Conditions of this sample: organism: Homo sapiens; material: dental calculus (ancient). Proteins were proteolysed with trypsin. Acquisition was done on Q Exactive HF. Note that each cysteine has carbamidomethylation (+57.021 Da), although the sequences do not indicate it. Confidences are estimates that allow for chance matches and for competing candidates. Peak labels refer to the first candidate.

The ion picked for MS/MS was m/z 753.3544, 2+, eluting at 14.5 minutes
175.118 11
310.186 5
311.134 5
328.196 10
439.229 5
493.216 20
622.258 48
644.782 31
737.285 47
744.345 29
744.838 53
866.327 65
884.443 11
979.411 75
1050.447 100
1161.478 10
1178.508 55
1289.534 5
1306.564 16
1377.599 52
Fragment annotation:
  175.118 y1
  310.186 b3-18
  328.196 b3
  439.229 b4-17
  493.216 y4
  622.258 y5
  644.782 y11-18^2
  737.285 y6
  744.345 prec-18^2
  744.838 prec-17^2
  866.327 y7
  884.443 b8
  979.411 y8
  1050.447 y9
  1161.478 y10-17
  1178.508 y10
  1289.534 y11-17
  1306.564 y11
  1377.599 y12
Matches:
  KAQQALEDETGCR (prob. 99%)
Molecular formula: C59H100N20O24S; Precursor mass error: +0.2 ppm; Share of listed intensity explained: 99%; Bonds covered: 10 of 12; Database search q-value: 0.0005; Order taken from the database: T10-C12